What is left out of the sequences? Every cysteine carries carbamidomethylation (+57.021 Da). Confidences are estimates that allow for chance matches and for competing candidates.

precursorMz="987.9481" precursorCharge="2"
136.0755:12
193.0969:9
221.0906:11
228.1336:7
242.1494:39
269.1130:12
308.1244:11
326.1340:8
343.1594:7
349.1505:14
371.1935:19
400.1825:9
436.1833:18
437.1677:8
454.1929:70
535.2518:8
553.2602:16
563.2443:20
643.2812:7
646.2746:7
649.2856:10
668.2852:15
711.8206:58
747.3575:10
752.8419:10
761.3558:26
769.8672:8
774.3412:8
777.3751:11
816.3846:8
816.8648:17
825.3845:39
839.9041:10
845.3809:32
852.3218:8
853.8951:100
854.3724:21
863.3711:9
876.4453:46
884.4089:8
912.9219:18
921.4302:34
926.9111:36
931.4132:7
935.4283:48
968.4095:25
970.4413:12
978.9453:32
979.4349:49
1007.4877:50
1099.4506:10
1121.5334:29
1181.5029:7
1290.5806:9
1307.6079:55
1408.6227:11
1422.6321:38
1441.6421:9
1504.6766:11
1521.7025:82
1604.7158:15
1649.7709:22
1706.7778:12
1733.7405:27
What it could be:
* IQEYDKVMNWDVQGYS (0.99)
Chemical formula: C88H127N21O29S | Bond coverage: 15 of 15 | Observed mass: 1973.882 Da
Ions assigned:
  269.1130 y2
  326.1340 y3
  454.1929 y4
  553.2602 y5
  668.2852 y6
  854.3724 y7
  968.4095 y8
  1099.4506 y9
  1441.6421 y12
  1604.7158 y13
  1733.7405 y14
  931.4132 y15^2
  242.1494 b2
  371.1935 b3
  649.2856 b5
  777.3751 b6
  876.4453 b7
  1007.4877 b8
  1121.5334 b9
  1307.6079 b10
  1422.6321 b11
  711.8206 b11^2
  1521.7025 b12
  761.3558 b12^2
  1649.7709 b13
  825.3845 b13^2
  1706.7778 b14
  853.8951 b14^2
  935.4283 b15^2
  308.1244 y3-H2O
  436.1833 y4-H2O
  437.1677 y4-NH3
  535.2518 y5-H2O
  1181.5029 y10-NH3
  1290.5806 b10-NH3
  1504.6766 b12-NH3
  752.8419 b12-NH3^2
  816.3846 b13-H2O^2
  816.8648 b13-NH3^2
  845.3809 b14-NH3^2
  926.9111 b15-NH3^2
  978.9453 prec-H2O^2
  979.4349 prec-NH3^2
  193.0969 internal GY-CO
  221.0906 internal GY
  228.1336 internal VQ
  343.1594 internal DVQ
  349.1505 internal QGY
  400.1825 internal DVQG
  136.0755 Imm-Y

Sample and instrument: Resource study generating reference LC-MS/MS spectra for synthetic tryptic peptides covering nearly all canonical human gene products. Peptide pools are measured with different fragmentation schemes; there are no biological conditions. Experimental condition: run type: standard. Frag. method: HCD. Origin: chemical peptide synthesis.